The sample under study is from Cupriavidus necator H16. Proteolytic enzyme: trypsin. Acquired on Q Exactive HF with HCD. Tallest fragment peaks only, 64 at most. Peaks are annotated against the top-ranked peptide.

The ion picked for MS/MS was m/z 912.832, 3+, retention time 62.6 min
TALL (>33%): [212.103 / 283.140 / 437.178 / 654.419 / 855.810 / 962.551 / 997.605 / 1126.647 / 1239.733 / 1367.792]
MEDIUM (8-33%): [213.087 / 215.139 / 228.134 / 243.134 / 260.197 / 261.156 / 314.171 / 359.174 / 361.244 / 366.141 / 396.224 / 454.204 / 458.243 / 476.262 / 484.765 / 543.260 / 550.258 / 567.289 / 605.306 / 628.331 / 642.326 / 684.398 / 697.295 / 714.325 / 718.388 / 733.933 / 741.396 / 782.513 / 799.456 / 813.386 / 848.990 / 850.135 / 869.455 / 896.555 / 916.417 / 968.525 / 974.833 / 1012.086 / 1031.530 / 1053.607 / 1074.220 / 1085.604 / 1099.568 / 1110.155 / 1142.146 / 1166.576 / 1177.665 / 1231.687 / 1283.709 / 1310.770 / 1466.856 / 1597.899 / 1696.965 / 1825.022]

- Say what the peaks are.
  260.197	y(2)+ +LK
361.244	y(3)+ +T
654.419	y(6)+ +PPV
782.513	y(7)+ +K
896.555	y(8)+ +N
997.605	y(9)+ +T
1126.647	y(10)+ +E
1239.733	y(11)+ +I
1310.770	y(12)+ +A
1367.792	y(13)+ +G
684.398	y(13)++
1466.856	y(14)+ +V
733.933	y(14)++
1597.899	y(15)+ +M
799.456	y(15)++
1696.965	y(16)+ +V
848.990	y(16)++
1825.022	y(18)+ +GA
962.551	y(19)++ +V
1012.086	y(20)++ +V
1085.604	y(21)++ +M(ox)
1142.146	y(22)++ +L
1177.665	y(23)++ +A
855.810	y(25)+++ +PN
454.204	b(5)+
567.289	b(6)+ +L
714.325	b(7)+ +M(ox)
813.386	b(8)+ +V
1053.607	y(21)-CH4SO++
366.141	b(4)-NH3+
437.178	b(5)-NH3+
550.258	b(6)-NH3+
697.295	b(7)-NH3+
212.103	NP internal
215.139	TL internal
228.134	VGA internal
243.134	IE internal
283.140	PNA internal
314.171	AIE internal
359.174	GAVM internal
396.224	PNAL internal
543.260	PNALM(ox) internal
642.326	PNALM(ox)V internal

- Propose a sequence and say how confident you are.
  GNPNALM(ox)VVGAVMVGAIETNKPPVTLK
Probability correct: 0.99
Alternative assignments: none close